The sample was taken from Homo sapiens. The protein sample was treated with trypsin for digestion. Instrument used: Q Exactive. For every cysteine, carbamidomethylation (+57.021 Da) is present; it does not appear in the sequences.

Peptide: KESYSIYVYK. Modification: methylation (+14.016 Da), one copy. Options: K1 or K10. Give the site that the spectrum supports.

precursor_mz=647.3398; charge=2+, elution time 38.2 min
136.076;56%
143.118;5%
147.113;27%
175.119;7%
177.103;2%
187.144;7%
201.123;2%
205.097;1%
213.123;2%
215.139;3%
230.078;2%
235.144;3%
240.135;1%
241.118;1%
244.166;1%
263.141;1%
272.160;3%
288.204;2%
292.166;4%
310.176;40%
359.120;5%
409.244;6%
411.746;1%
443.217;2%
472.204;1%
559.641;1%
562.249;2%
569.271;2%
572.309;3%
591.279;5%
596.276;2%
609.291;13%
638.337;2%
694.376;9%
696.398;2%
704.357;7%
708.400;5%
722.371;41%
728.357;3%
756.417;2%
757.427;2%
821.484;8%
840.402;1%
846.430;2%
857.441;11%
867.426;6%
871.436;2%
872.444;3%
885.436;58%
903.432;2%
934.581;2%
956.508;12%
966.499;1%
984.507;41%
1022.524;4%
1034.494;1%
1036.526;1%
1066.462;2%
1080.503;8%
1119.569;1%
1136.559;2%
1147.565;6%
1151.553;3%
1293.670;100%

K(me)ESYSIYVYK, with K1 as the site. The modification must be on K1, not on K10, to fit b6 at 722.371, b7 at 885.436 and b8 at 984.507.

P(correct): 90%
Interpreted peaks:
Imm-Y	136.076
y1	147.113
int SI	201.123
int YV-CO	235.144
a2	244.166
int YV	263.141
b2	272.160
y2-H2O	292.166
y2	310.176
y3	409.244
b7²⁺	443.217
y4	572.309
b5-H2O	591.279
b5	609.291
parent-H2O²⁺	638.337
a6	694.376
b6-H2O	704.357
b6	722.371
a7	857.441
b7-H2O	867.426
b7	885.436
a8	956.508
b8-H2O	966.499
b8	984.507
y8	1022.524
a9	1119.569
b9	1147.565
y9	1151.553
parent	1293.670